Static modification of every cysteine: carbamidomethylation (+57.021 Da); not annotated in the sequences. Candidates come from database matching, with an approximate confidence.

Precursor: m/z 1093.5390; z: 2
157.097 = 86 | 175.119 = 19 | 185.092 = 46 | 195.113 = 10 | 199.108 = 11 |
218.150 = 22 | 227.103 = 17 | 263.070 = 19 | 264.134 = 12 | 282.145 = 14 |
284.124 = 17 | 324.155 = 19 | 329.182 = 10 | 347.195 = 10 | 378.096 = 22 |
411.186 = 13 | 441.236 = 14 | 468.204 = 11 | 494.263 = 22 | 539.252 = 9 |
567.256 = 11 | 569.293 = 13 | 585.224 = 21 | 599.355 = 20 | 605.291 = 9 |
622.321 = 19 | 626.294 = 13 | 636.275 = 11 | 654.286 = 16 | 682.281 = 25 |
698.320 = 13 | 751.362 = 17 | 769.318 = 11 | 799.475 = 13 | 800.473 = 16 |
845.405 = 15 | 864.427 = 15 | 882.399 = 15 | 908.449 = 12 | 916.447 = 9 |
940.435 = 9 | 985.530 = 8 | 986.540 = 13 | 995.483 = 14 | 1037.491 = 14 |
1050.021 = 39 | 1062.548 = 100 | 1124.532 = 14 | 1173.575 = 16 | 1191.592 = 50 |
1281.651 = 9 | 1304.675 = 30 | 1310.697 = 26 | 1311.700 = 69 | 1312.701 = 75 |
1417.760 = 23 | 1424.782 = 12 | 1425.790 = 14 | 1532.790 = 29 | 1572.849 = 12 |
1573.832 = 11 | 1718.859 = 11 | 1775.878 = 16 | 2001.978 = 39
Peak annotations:
m/z 218.150: y2
m/z 347.195: y3
m/z 494.263: y4
m/z 622.321: y5
m/z 751.362: y6
m/z 1062.548: y9
m/z 1191.592: y10
m/z 1304.675: y11
m/z 1417.760: y12
m/z 1532.790: y13
m/z 1718.859: y14
m/z 1775.878: y15
m/z 2001.978: y17
m/z 1050.021: y18^2
m/z 185.092: b2
m/z 282.145: b3
m/z 411.186: b4
m/z 468.204: b5
m/z 654.286: b6
m/z 769.318: b7
m/z 882.399: b8
m/z 995.483: b9
m/z 1124.532: b10
m/z 329.182: y3-H2O
m/z 605.291: y5-NH3
m/z 1173.575: y10-H2O
m/z 264.134: b3-H2O
m/z 636.275: b6-H2O
m/z 157.097: a2
m/z 626.294: a6
m/z 195.113: int(PP)
m/z 199.108: int(PT)
m/z 227.103: int(PE)
m/z 284.124: int(PEG)
m/z 324.155: int(PPE)
m/z 441.236: int(IEPT)
m/z 567.256: int(PPEGW)
m/z 569.293: int(PTLEQ)
m/z 682.281: int(PPEGWD)
m/z 698.320: int(PEGWDL)
Candidates, best first:
* SPPEGWDLIEPTLEQFEAK [99%]
Modifications: none
Explained intensity: 66%
Protein: Protein BUD31 homolog (bud-31, P34313)
Residues: 13-31
Organism: Caenorhabditis elegans
Measured neutral mass: 2185.063 Da
Residues whose order the peaks leave open: P11-L13, A18-K19

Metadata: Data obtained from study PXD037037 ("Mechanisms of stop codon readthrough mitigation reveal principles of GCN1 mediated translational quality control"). The study's record names Caenorhabditis elegans and Homo sapiens. enzyme=trypsin. Acquisition: HCD on Q Exactive HF.